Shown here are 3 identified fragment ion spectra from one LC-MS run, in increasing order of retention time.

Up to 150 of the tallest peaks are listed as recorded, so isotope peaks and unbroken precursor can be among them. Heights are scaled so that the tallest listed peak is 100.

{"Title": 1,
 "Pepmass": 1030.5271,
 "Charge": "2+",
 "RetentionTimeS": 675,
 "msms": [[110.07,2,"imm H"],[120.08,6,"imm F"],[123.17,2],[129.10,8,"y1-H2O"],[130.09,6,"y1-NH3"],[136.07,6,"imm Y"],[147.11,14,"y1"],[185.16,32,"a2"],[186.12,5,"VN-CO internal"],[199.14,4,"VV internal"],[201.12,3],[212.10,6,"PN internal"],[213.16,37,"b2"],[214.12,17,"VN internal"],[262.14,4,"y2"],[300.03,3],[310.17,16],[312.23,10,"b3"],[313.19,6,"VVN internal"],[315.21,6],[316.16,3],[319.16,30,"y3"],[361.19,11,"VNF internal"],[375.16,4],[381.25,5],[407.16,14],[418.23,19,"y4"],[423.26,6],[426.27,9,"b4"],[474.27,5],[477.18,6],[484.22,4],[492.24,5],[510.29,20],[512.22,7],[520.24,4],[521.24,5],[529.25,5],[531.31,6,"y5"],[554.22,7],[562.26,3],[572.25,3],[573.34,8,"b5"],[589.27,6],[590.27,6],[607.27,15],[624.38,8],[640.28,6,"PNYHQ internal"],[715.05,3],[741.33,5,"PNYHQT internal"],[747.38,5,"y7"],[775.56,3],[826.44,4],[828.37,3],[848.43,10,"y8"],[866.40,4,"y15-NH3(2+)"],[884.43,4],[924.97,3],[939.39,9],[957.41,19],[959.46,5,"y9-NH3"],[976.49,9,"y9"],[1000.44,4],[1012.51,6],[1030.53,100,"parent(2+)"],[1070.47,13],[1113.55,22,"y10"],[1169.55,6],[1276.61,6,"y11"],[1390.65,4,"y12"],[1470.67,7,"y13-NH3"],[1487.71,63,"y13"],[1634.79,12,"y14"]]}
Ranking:
- LVVNFPNYHQTSEIVGDK - firm, 99%

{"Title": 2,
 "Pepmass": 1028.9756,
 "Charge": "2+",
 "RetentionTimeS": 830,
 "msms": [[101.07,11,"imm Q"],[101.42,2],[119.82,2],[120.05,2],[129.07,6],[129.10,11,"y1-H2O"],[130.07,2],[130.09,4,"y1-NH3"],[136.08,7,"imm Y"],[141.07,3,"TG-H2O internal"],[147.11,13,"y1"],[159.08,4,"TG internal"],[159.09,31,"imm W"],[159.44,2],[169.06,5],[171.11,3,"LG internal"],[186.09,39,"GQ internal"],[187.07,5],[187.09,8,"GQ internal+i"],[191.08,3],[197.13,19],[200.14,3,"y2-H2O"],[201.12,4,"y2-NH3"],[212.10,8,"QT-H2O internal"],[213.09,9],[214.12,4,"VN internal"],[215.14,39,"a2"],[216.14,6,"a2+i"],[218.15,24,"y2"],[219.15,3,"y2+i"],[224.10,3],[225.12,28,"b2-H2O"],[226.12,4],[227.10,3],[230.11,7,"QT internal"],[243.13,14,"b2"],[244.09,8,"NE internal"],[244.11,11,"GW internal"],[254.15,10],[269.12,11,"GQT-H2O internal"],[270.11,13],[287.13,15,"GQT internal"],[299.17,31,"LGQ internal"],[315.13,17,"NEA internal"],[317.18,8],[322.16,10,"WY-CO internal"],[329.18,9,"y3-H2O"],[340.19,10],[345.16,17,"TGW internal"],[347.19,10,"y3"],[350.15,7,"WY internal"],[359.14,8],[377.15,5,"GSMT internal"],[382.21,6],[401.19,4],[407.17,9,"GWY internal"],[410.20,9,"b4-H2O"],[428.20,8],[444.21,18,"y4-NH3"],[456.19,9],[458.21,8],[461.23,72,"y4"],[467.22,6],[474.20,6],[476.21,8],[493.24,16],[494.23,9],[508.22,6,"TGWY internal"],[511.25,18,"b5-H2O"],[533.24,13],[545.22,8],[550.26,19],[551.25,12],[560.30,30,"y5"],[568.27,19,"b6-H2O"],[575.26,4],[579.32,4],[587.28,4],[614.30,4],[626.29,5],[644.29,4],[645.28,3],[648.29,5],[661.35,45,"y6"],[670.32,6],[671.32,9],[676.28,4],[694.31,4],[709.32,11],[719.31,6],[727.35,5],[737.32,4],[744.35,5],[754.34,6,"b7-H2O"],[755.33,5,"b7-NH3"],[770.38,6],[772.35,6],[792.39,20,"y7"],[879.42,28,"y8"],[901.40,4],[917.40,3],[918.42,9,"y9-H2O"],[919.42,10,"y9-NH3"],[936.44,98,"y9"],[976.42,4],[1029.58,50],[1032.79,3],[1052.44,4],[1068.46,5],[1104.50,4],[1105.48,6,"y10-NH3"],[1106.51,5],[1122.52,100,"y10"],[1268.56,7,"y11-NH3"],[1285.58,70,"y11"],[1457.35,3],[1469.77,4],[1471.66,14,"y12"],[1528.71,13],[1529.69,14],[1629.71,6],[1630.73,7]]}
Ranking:
- ELGQTGWYWGSMTVNEAK - firm, 99%

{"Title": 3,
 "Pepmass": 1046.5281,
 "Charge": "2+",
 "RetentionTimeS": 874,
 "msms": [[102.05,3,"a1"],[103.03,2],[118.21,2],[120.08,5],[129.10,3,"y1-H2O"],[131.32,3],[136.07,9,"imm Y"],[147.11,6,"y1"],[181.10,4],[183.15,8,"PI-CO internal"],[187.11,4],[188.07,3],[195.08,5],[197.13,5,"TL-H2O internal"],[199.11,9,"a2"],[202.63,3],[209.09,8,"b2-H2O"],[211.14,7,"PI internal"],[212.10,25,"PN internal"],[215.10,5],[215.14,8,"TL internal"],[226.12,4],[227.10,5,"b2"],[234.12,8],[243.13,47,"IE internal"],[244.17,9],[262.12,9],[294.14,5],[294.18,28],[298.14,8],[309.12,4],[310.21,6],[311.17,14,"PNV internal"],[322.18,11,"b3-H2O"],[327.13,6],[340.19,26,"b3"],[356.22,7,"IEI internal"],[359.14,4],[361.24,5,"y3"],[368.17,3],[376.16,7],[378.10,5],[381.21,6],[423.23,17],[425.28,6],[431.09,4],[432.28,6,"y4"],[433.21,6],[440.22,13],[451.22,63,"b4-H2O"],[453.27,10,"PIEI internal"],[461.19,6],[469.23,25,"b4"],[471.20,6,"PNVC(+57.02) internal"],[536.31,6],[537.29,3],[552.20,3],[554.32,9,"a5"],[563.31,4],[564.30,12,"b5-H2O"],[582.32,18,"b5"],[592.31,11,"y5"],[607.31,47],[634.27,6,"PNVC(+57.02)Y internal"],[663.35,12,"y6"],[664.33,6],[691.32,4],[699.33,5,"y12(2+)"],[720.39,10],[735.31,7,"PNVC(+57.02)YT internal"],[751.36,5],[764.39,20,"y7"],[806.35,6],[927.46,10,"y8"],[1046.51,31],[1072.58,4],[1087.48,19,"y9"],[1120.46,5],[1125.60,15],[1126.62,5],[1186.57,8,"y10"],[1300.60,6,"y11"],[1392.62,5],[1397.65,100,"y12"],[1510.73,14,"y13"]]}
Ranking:
- EPIEILPNVC(+57.02)YTAC(+57.02)ATLK - firm, 99%

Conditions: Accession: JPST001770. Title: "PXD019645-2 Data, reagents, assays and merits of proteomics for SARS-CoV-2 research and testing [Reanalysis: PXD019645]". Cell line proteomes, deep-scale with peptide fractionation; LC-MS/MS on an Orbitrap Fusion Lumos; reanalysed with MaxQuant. The peptides come from proteins digested with trypsin. Instrument used: Orbitrap Fusion Lumos.